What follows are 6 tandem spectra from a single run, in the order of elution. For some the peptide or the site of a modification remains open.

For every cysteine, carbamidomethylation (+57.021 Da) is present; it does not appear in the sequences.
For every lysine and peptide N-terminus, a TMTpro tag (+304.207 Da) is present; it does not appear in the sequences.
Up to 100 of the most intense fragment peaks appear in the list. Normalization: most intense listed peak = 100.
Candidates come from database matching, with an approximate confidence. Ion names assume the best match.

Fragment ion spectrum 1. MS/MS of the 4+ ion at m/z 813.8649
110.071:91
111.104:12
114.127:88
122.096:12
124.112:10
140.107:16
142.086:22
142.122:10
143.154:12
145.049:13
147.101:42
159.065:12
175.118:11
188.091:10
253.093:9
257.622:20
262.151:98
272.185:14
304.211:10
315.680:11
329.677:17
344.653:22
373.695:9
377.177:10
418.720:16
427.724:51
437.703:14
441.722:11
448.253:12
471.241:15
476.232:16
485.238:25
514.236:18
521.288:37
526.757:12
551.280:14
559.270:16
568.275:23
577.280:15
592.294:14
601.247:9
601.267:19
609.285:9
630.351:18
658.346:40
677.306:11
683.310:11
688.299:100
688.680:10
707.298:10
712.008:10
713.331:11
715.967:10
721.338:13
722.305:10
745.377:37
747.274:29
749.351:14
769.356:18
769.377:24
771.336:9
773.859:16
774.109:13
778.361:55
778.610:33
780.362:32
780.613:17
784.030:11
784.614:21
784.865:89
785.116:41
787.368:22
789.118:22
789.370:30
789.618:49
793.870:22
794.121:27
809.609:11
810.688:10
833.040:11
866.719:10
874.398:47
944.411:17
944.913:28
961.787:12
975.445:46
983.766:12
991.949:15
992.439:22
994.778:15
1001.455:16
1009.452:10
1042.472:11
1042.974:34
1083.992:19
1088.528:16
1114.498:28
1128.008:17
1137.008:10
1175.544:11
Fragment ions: 175.118 [y1], 262.151 [y2], 377.177 [y3], 514.236 [y4], 257.622 [y4²⁺], 601.267 [y5], 688.299 [y6], 344.653 [y6²⁺], 787.368 [y7], 874.398 [y8], 437.703 [y8²⁺], 975.445 [y9], 1088.528 [y10], 944.411 [y16²⁺], 521.288 [b2], 658.346 [b3], 329.677 [b3²⁺], 745.377 [b4], 441.722 [b5²⁺], 485.238 [b6²⁺], 769.356 [y7-H2O], 991.949 [y17-H2O²⁺], 992.439 [y17-NH3²⁺], 1042.472 [y18-H2O²⁺], 1042.974 [y18-NH3²⁺], 476.232 [b6-H2O²⁺], 526.757 [b7-H3PO4²⁺], 577.280 [b8-H3PO4²⁺], 630.351 [a3], 789.118 [parent-H3PO4⁴⁺], 253.093 [int HD], 110.071 [immonium H], 789.370 [parent-H3PO4⁴⁺ 13C], 789.618 [parent-H3PO4⁴⁺ 13C2], 944.913 [y16²⁺ 13C]
ID: SEHSHST(ph)TLPRDY(ph)STLTSVSSHDSR with an M+1 precursor - very low, 30% / SEHSHSTT(ph)LPRDY(ph)STLTSVSSHDSR with an M+1 precursor - very low, 25% / SEHSHS(ph)TTLPRDY(ph)STLTSVSSHDSR with an M+1 precursor - very low, 20% / SEHSHSTTLPRDY(ph)ST(ph)LTSVSSHDSR with an M+1 precursor - very low, 5%
These differ only in where the modification sits.
Measured neutral mass: 3251.430 Da (M+1 peak)

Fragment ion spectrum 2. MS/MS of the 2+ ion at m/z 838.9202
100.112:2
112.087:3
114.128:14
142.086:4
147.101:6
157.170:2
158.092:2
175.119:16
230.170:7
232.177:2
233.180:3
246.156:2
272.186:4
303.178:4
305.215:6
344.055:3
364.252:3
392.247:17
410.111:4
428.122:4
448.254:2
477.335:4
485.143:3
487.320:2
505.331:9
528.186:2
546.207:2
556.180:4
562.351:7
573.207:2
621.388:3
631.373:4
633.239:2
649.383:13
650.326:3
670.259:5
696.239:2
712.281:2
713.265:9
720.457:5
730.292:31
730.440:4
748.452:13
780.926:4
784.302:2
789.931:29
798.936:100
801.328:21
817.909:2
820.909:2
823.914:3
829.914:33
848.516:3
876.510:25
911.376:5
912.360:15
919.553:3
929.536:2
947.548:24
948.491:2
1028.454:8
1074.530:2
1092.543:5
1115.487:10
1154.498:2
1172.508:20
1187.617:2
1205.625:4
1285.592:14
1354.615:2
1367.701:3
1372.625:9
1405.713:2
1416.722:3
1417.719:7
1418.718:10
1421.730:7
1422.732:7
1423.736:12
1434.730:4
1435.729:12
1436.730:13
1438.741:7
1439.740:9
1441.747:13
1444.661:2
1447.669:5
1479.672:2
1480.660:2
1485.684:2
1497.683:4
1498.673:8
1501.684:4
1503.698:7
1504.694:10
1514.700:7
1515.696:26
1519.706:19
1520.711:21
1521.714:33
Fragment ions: 175.119 [y1], 246.156 [y2], 303.178 [y3], 546.207 [y4], 633.239 [y5], 730.292 [y6], 801.328 [y7], 1028.454 [y9], 1115.487 [y10], 1172.508 [y11], 1285.592 [y12], 392.247 [b1], 505.331 [b2], 562.351 [b3], 649.383 [b4], 748.452 [b5], 876.510 [b6], 947.548 [b7], 158.092 [y1-NH3], 712.281 [y6-H2O], 713.265 [y6-NH3], 784.302 [y7-NH3], 911.376 [y8-H2O], 912.360 [y8-NH3], 1154.498 [y11-H2O], 487.320 [b2-H2O], 631.373 [b4-H2O], 730.440 [b5-H2O], 929.536 [b7-H2O], 1485.684 [b12-NH3], 364.252 [a1], 477.335 [a2], 621.388 [a4], 720.457 [a5], 848.516 [a6], 919.553 [a7], 789.931 [parent-H3PO4²⁺], 829.914 [parent-H2O²⁺], 410.111 [int PSY(ph)-H2O], 428.122 [int PSY(ph)], 485.143 [int PSY(ph)G], 556.180 [int PSY(ph)GA], 112.087 [immonium R-NH3], 305.215 [intact tag]
ID: SLGSVQAPSY(ph)GAR - high, 99%
Modifications: phosphorylation on Y10
Calculated monoisotopic mass: 1675.8255 Da
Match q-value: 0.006
Protein match: Keratin, type I cytoskeletal 18 (KRT18, P05783)
Measured neutral mass: 1675.826 Da

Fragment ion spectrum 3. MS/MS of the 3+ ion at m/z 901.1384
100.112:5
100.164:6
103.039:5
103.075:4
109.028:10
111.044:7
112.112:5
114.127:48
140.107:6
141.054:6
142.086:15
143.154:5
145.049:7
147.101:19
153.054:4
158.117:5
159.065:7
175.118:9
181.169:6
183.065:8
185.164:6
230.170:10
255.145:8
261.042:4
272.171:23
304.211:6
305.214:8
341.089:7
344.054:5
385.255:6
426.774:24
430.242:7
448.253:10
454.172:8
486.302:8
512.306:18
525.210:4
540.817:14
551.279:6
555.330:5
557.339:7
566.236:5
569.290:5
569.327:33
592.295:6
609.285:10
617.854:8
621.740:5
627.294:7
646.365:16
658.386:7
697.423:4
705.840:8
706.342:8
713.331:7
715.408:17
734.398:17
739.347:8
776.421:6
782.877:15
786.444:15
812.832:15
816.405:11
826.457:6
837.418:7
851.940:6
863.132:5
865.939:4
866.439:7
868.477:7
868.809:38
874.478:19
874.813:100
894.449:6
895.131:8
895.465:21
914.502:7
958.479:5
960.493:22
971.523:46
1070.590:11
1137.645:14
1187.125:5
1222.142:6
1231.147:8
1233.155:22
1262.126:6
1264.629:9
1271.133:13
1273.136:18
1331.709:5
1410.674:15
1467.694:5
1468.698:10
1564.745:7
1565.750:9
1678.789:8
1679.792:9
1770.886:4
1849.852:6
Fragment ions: 175.118 [y1], 272.171 [y2], 385.255 [y3], 486.302 [y4], 557.339 [y5], 658.386 [y6], 715.408 [y7], 786.444 [y8], 914.502 [y9], 971.523 [y10], 1070.590 [y11], 1410.674 [y13], 705.840 [y13²⁺], 1467.694 [y14], 1564.745 [y15], 782.877 [y15²⁺], 1678.789 [y17], 1849.852 [y19], 426.774 [b2²⁺], 512.306 [b4²⁺], 540.817 [b5²⁺], 1137.645 [b6], 569.327 [b6²⁺], 617.854 [b7²⁺], 646.365 [b8²⁺], 816.405 [b10²⁺], 865.939 [b11²⁺], 894.449 [b12²⁺], 958.479 [b13²⁺], 255.145 [y2-NH3], 868.477 [parent-H3PO4³⁺], 895.131 [parent-H2O³⁺], 895.465 [parent-NH3³⁺], 305.214 [intact tag], 706.342 [y13²⁺ 13C], 866.439 [b11²⁺ 13C], 1565.750 [y15 13C], 1679.792 [y17 13C]
ID: KN(deam)GNGGPGPY(ph)VGQAGTATLPR - fairly high, 90%
Modifications: deamidation on N2 and phosphorylation on Y10
Calculated monoisotopic mass: 2700.3882 Da
Protein match: Catenin delta-1 (CTNND1, O60716)
Measured neutral mass: 2700.393 Da

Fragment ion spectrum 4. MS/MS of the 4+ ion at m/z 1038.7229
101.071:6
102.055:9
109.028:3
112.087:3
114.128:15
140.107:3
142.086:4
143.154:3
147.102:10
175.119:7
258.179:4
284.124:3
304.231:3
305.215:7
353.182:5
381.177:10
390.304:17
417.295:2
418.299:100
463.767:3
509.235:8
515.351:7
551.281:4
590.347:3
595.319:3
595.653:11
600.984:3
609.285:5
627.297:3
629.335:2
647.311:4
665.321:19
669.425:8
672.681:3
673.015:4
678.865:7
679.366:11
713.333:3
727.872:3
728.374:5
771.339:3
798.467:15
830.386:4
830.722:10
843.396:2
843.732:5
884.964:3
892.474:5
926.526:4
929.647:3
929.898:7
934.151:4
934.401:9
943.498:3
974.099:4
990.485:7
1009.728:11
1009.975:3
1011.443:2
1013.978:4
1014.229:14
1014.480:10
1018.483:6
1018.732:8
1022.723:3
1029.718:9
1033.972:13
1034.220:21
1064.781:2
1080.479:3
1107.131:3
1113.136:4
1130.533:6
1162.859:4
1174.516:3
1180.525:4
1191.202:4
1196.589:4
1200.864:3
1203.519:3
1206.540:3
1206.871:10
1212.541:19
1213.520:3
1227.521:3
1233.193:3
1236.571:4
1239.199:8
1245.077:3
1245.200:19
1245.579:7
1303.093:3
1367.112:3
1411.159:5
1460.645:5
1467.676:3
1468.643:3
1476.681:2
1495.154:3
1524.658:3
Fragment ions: 175.119 [y1], 665.321 [y6], 990.485 [y9], 678.865 [y12²⁺], 892.474 [y16²⁺], 595.319 [y16³⁺], 418.299 [b1], 515.351 [b2], 669.425 [b4], 798.467 [b5], 926.526 [b6], 647.311 [y6-H2O], 390.304 [a1], 1033.972 [parent-NH3⁴⁺], 284.124 [int PGE], 381.177 [int PPGE], 509.235 [int PPGEQ], 101.071 [immonium Q], 102.055 [immonium E], 112.087 [immonium R-NH3], 305.215 [intact tag], 595.653 [y16³⁺ 13C], 679.366 [y12²⁺ 13C], 1034.220 [parent-NH3⁴⁺ 13C]
ID: LPPGEQCEGEEDTEY(ph)M(ox)TPSSRPLRPLDTSQSSR with an M+2 precursor - medium, 65% / LPPGEQCEGEEDTEYM(ox)T(ph)PSSRPLRPLDTSQSSR with an M+2 precursor - very low, 15% / LPPGEQCEGEEDT(ph)EYM(ox)TPSSRPLRPLDTSQSSR with an M+2 precursor - very low, 5%
These differ only in where the modification sits.
Protein match: E3 ubiquitin-protein ligase CBL (CBL, P22681)
Measured neutral mass: 4150.862 Da (M+2 peak)

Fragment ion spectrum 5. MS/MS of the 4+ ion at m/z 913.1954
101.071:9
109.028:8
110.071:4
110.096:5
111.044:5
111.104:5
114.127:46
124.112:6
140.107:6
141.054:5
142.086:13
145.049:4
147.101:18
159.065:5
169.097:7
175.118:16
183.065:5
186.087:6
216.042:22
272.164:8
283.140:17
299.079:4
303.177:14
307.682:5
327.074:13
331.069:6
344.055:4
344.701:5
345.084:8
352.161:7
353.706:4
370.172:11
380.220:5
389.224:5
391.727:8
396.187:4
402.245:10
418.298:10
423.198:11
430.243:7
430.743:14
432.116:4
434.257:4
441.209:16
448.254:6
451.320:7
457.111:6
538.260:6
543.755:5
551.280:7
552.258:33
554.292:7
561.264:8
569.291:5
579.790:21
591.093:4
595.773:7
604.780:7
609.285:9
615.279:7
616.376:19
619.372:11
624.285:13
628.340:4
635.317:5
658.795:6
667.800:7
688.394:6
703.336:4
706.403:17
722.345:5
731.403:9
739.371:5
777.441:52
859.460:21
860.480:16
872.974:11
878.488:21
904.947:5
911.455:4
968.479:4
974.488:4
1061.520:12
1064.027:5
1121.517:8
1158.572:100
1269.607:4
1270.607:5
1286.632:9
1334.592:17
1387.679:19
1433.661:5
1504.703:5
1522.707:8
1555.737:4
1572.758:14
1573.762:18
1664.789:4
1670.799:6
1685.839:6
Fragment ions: 175.118 [y1], 303.177 [y2], 402.245 [y3], 616.376 [y5], 731.403 [y6], 859.460 [y7], 974.488 [y8], 1061.520 [y9], 1158.572 [y10], 579.790 [y10²⁺], 1286.632 [y11], 1387.679 [y12], 1572.758 [y14], 1685.839 [y15], 418.298 [b1], 619.372 [b3], 706.403 [b4], 777.441 [b5], 878.488 [b6], 1121.517 [b7], 1522.707 [b12], 1269.607 [y11-NH3], 1555.737 [y14-NH3], 688.394 [b4-H2O], 860.480 [b6-H2O], 1334.592 [b10-H2O], 1433.661 [b11-H2O], 1504.703 [b12-H2O], 169.097 [int AP], 186.087 [int AN], 283.140 [int PAN], 327.074 [int TY(ph)-H2O], 331.069 [int Y(ph)S], 345.084 [int TY(ph)], 370.172 [int PANS], 432.116 [int TY(ph)S], 441.209 [int PANSA], 554.292 [int PANSAL], 101.071 [immonium Q], 216.042 [immonium Y(ph)], 1270.607 [y11-NH3 13C], 1573.762 [y14 13C]
ID: ISNSATY(ph)SGSVAPANSALGQTQPSDQDTLVQR with an M+2 precursor - high, 98%
Modifications: phosphorylation on Y7
Calculated monoisotopic mass: 3646.7437 Da
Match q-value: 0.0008
Protein match: PDZ and LIM domain protein 5 (PDLIM5, Q96HC4)
Measured neutral mass: 3648.752 Da (M+2 peak)

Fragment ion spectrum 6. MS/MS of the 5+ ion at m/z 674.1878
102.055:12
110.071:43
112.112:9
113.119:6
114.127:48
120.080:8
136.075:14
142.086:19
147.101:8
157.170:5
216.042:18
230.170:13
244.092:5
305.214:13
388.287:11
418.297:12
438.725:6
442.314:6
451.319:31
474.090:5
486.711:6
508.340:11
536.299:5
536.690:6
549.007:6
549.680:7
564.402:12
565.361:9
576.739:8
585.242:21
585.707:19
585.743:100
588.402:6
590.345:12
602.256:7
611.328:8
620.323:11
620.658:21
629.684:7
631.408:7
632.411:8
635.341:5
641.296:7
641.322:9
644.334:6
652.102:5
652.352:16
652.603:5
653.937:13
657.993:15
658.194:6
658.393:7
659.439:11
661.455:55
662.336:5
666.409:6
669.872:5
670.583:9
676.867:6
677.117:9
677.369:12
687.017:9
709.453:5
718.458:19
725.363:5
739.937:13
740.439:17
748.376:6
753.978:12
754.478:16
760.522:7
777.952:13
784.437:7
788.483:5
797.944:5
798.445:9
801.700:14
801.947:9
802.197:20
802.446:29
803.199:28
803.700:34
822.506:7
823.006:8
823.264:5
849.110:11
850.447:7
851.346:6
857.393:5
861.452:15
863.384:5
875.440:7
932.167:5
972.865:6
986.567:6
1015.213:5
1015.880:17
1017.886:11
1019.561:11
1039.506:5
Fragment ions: 451.319 [y1], 564.402 [y2], 661.455 [y3], 760.522 [y4], 653.937 [y7²⁺], 718.458 [y8²⁺], 753.978 [y9²⁺], 822.506 [y10²⁺], 629.684 [y11³⁺], 418.297 [b1], 588.402 [b3], 659.439 [b4], 788.483 [b5], 739.937 [b8²⁺], 861.452 [b9²⁺], 620.323 [b10³⁺], 687.017 [b12³⁺], 709.453 [y8-H2O²⁺], 666.409 [b7-H2O²⁺], 244.092 [int EGG], 102.055 [immonium E], 110.071 [immonium H], 136.075 [immonium Y], 216.042 [immonium Y(ph)], 305.214 [intact tag], 620.658 [b10³⁺ 13C], 740.439 [b8²⁺ 13C], 754.478 [y9²⁺ 13C], 823.006 [y10²⁺ 13C]
ID: LLGAEEKEY(ph)HAEGGKVPIK with an M+2 precursor - high, 99%
Modifications: phosphorylation on Y9
Calculated monoisotopic mass: 3363.8950 Da
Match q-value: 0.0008
Protein match: Epidermal growth factor receptor (EGFR, P00533)
Measured neutral mass: 3365.903 Da (M+2 peak)

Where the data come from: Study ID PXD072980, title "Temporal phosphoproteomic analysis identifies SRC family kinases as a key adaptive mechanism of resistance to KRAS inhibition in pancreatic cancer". Source organism: Homo sapiens. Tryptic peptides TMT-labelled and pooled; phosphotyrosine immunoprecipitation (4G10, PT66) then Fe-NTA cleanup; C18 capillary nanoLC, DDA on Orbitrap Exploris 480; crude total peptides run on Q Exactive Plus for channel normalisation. The proteins had been digested by trypsin. Acquired on Orbitrap Exploris 480 with HCD.